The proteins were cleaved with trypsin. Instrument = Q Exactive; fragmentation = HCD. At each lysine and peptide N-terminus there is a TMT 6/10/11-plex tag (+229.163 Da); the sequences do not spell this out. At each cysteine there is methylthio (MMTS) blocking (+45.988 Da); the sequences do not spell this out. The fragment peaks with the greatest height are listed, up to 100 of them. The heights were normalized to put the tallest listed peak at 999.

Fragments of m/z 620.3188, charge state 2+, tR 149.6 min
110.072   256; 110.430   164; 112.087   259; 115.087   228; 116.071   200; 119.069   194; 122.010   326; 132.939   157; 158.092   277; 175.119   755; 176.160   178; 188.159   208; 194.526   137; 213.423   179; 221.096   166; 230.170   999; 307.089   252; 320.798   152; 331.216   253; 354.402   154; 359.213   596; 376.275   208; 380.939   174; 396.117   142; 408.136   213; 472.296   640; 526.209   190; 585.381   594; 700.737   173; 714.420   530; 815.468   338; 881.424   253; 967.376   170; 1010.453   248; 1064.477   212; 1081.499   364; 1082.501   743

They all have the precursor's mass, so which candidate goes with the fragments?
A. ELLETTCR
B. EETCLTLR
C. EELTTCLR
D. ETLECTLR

A.

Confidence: 0.99
Fragment assignments: 230.170 (whole tag), 175.119 (y1), 472.296 (b2), 359.213 (b1), 585.381 (b3), 714.420 (b4), 815.468 (b5), 158.092 (y1-NH3), 112.087 (imm(R-NH3)), 331.216 (a1), 881.424 (y7), 307.089 (y2-NH3), 408.136 (y3-NH3), 526.209 (y4)